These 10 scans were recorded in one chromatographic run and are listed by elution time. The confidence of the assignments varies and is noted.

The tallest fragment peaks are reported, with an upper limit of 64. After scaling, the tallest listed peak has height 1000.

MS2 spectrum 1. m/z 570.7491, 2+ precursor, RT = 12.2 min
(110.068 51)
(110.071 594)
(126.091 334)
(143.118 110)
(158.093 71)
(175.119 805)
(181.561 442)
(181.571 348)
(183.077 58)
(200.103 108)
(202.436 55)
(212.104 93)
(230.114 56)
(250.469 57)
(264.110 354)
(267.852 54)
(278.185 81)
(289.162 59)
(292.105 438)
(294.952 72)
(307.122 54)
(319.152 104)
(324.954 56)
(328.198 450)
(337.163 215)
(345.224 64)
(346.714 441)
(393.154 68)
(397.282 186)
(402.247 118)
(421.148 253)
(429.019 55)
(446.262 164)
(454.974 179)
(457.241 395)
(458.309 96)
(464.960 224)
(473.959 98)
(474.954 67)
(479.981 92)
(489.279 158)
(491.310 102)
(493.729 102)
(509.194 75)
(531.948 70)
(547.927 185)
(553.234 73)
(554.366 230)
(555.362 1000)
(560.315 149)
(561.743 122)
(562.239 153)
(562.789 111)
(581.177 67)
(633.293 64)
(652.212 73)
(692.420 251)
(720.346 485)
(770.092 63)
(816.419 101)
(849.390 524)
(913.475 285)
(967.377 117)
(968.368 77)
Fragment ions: no assignments
Top hit: unknown

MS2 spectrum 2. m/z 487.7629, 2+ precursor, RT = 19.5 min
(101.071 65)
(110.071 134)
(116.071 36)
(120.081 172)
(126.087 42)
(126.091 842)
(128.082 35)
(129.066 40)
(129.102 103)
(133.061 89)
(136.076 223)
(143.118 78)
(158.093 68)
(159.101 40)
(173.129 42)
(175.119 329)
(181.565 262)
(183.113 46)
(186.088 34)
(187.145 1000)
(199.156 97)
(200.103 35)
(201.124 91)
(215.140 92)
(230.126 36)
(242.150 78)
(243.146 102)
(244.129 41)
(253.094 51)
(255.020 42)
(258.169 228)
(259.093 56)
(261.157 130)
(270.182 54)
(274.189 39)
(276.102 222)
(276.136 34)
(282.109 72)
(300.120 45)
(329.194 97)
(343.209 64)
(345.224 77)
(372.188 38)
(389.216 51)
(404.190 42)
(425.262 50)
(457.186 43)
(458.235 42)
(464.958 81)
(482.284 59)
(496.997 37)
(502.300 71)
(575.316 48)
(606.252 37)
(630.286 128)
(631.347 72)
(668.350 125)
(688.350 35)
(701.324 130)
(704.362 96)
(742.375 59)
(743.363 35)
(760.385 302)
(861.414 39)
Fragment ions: 261.16 [y2], 389.22 [y3], 502.30 [y4], 631.35 [y5], 760.39 [y6], 215.14 [b2], 129.10 [y1-H2O], 243.15 [y2-H2O], 244.13 [y2-NH3], 372.19 [y3-NH3], 742.38 [y6-H2O], 743.36 [y6-NH3], 187.15 [a2], 101.07 [imm(Q)]
Top hit: TIEELQNK [0.90]
Modifications: none
Matched intensity: 30%
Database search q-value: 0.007

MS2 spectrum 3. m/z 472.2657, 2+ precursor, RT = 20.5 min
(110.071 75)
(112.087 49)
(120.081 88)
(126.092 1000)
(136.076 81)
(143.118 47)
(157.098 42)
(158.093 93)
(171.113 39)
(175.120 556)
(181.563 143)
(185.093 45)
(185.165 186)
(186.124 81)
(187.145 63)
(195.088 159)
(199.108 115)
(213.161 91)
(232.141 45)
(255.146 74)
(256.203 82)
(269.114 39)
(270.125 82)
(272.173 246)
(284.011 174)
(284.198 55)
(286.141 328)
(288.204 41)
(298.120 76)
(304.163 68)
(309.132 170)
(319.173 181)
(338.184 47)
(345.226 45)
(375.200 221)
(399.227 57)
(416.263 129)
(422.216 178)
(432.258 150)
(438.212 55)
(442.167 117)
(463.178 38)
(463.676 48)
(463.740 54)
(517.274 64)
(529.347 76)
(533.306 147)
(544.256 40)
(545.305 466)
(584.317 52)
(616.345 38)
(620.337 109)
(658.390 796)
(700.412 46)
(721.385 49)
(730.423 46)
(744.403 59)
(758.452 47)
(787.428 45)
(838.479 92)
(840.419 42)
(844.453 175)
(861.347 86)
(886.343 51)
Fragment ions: 175.12 [y1], 345.23 [y2], 416.26 [y3], 529.35 [y4], 658.39 [y5], 787.43 [y6], 844.45 [y7], 157.10 [b2], 286.14 [b3], 158.09 [y1-NH3], 112.09 [imm(R-NH3)], 126.09 [imm(K(ac)-NH3)], 143.12 [imm(K(ac))]
Top hit: VGEEIAK[+42.0106]R [0.99]
Modifications: acetylation on K7
Matched intensity: 41%
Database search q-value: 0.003

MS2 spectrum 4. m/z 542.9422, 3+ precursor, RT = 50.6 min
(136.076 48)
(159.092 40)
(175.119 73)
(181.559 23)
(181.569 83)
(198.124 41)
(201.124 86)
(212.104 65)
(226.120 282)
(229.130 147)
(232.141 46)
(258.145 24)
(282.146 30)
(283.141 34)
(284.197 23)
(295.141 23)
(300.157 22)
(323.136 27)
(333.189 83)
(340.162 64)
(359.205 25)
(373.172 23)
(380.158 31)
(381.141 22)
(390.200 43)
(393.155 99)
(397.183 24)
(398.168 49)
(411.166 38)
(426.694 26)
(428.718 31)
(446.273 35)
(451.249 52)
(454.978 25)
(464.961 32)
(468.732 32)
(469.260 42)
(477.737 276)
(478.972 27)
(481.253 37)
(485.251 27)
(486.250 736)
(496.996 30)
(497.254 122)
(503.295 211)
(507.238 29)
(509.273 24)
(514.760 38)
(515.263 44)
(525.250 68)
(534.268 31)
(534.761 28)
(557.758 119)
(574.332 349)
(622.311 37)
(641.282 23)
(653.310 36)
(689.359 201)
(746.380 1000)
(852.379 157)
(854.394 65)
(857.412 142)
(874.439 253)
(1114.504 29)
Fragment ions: no assignments
Top hit: unknown

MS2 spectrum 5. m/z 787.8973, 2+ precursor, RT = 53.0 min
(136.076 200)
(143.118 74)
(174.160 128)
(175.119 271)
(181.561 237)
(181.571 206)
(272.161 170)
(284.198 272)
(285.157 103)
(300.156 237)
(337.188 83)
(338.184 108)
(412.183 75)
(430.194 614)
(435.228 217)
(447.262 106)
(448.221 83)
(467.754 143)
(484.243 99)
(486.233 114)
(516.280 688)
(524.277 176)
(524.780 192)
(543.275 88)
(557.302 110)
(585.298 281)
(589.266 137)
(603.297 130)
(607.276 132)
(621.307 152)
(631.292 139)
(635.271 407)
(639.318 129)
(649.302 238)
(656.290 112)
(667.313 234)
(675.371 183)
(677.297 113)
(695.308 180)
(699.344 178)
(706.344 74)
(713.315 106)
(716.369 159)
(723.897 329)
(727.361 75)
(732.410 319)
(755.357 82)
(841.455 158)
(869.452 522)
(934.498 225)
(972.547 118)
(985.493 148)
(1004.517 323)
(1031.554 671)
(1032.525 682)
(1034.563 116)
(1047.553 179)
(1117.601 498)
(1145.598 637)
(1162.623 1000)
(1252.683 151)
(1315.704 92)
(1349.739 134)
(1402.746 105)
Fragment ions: no assignments
Top hit: no reliable match

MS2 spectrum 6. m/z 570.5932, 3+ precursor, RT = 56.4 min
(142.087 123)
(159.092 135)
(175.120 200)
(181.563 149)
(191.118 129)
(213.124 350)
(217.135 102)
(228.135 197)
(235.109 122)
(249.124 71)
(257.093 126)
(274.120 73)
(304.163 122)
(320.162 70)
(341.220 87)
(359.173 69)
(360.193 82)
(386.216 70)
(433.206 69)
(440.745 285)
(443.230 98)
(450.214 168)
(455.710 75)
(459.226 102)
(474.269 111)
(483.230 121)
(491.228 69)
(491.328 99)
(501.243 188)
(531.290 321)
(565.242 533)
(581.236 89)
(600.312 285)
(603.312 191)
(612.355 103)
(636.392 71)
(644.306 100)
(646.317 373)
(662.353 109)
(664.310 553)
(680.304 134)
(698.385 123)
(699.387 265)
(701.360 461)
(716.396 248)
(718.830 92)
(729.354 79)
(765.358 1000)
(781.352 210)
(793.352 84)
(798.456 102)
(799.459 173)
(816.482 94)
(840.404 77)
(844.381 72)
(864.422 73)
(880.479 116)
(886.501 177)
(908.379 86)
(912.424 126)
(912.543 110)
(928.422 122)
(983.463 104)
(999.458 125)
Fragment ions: no assignments
Top hit: no reliable match

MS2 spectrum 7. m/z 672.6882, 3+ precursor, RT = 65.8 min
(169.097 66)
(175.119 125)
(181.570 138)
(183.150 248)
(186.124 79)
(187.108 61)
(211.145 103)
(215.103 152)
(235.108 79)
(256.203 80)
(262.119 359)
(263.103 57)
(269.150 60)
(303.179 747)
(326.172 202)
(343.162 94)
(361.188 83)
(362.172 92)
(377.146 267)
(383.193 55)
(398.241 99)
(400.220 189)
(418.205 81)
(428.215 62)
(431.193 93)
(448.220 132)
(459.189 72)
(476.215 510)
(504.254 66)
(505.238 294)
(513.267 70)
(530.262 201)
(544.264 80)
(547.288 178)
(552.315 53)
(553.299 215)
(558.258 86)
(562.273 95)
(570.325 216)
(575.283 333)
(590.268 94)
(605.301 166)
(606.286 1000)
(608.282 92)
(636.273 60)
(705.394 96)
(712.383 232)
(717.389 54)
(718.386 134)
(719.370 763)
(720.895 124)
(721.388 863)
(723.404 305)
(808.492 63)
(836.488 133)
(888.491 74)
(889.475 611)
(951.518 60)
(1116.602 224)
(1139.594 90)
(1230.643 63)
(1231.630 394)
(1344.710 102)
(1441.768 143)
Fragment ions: no assignments
Top hit: no peptide assigned

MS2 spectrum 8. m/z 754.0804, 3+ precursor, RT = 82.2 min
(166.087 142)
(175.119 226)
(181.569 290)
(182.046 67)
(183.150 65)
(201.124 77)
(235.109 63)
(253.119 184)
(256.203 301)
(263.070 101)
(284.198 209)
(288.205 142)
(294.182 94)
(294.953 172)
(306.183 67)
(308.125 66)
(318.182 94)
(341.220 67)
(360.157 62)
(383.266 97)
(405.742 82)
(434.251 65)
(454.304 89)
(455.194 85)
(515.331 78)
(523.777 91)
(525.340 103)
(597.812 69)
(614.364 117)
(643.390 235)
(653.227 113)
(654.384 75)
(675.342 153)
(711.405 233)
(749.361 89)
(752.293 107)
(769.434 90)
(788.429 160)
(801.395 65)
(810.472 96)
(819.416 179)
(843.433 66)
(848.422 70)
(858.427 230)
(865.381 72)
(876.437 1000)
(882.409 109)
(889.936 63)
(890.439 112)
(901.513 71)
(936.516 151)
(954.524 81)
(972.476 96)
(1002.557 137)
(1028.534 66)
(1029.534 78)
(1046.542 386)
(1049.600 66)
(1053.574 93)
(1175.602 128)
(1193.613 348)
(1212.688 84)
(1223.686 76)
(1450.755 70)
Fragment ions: 175.12 [y1], 675.34 [y6], 788.43 [y7], 901.51 [y8], 1002.56 [y9], 1212.69 [y11], 749.36 [b7], 848.42 [b8], 936.52 [b18++]
Top hit: VSM[+15.9949]K[+42.0106]SSAVLSPITILSAQDVR [0.85]
Modifications: oxidation on M3 and acetylation on K4
Matched intensity: 13%
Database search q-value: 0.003

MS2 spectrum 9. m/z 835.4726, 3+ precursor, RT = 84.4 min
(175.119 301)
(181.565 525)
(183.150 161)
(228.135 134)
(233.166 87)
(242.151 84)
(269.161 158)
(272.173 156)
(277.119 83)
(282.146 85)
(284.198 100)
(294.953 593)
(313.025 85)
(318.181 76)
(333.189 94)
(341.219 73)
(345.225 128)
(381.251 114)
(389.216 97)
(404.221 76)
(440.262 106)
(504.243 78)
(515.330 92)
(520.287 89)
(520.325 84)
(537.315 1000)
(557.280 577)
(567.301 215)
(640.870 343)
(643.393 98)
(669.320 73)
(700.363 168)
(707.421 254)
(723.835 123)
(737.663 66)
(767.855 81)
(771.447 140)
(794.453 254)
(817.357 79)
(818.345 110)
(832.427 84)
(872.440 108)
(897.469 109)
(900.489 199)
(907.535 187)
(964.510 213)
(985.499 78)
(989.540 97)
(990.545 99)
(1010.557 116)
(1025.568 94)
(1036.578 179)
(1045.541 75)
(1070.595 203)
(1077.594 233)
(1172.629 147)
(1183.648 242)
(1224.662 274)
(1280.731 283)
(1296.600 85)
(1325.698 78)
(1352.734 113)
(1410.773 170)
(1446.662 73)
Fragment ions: no assignments
Top hit: unassigned

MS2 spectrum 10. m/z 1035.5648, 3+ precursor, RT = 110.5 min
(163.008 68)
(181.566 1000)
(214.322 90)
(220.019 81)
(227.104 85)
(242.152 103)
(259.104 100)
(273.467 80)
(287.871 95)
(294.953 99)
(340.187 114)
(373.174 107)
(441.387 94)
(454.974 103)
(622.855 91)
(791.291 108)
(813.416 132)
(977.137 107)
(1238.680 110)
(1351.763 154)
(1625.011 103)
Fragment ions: no assignments
Top hit: unknown

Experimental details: Source species: Saccharomyces cerevisiae. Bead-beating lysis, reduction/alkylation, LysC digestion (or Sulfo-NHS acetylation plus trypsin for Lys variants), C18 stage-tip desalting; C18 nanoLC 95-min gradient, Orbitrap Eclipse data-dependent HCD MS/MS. Conditions of this sample: material: cells; medium: medium lacking leucine and uracil. Digest: trypsin. Acquired on Orbitrap Eclipse with HCD.